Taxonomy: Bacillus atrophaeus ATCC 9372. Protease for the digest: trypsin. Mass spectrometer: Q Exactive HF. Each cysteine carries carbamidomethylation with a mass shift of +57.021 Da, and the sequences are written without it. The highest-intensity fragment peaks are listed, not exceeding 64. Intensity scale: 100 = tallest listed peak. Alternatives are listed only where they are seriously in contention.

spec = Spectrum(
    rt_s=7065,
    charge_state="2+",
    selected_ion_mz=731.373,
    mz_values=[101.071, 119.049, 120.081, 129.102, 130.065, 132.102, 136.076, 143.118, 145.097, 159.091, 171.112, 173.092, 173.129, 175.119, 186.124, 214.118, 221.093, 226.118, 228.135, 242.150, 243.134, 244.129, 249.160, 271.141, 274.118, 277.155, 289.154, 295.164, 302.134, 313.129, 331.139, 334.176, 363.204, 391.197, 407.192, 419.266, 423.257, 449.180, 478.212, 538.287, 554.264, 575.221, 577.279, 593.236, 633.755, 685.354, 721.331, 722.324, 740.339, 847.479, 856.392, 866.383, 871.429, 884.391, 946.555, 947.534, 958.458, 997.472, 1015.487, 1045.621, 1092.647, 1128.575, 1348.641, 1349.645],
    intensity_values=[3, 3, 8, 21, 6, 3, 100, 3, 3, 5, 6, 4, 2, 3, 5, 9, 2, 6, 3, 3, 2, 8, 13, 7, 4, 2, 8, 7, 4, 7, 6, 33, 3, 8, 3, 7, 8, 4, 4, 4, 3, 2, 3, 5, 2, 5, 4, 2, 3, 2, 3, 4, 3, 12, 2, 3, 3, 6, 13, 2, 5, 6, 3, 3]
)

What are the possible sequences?
LGYIGSWFDKYL
How sure: very high, 99%
Runners-up: n/a

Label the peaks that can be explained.
Imm-Y at 136.08, b3 at 334.18, y8 at 1015.49, internal FDK at 391.20, y3 at 423.26, Imm-F at 120.08, internal DK at 244.13, internal GSW-H2O at 313.13, y2 at 295.16, b2 at 171.11, y8-H2O at 997.47, internal GSW at 331.14, y9 at 1128.58, Imm-W at 159.09, y5 at 685.35, internal WFD at 449.18, y4 at 538.29, internal SW at 274.12, y6 at 871.43, y1 at 132.10, internal FDKY at 554.26, y11 iso1 at 1349.65, internal WFDK at 577.28, internal DKY at 407.19, y11 at 1348.64, y7 at 958.46, a2 at 143.12, y2-H2O at 277.16, internal GY at 221.09

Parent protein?
Acylaminoacyl-peptidase (BATR1942_13940, A0ABM5M0R1), residues 647 to 658.

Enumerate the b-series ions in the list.
b2 and b3.